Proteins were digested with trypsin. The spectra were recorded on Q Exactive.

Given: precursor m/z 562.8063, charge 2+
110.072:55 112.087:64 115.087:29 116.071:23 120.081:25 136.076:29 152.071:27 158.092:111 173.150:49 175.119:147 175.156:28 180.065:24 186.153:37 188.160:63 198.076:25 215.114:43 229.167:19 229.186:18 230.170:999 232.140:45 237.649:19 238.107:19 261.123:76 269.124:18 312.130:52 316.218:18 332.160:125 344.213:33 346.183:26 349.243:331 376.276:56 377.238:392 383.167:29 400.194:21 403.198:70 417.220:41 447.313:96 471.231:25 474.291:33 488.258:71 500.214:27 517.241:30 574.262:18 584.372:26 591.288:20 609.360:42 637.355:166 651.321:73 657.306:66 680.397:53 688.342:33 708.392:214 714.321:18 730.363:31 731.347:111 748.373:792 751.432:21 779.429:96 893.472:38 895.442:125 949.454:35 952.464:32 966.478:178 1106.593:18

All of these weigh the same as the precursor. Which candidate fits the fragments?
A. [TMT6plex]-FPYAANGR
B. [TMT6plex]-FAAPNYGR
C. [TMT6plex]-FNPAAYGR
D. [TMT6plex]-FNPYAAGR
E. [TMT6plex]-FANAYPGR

Choice A, [TMT6plex]-FPYAANGR.

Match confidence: 0.99
Peaks accounted for: 112.09 -> imm R-NH3 | 120.08 -> imm F | 136.08 -> imm Y | 158.09 -> y1-NH3 | 175.12 -> y1 | 215.11 -> y2-NH3 | 230.17 -> intact tag | 232.14 -> y2 | 261.12 -> internal-PY | 332.16 -> internal-PYA | 346.18 -> y3 | 349.24 -> a1 | 377.24 -> b1 | 400.19 -> y4-NH3 | 403.20 -> internal-PYAA | 417.22 -> y4 | 471.23 -> y5-NH3 | 474.29 -> b2 | 488.26 -> y5 | 517.24 -> internal-PYAAN | 574.26 -> internal-PYAANG | 609.36 -> a3 | 637.36 -> b3 | 651.32 -> y6 | 680.40 -> a4 | 708.39 -> b4 | 731.35 -> y7-NH3 | 748.37 -> y7 | 751.43 -> a5 | 779.43 -> b5 | 893.47 -> b6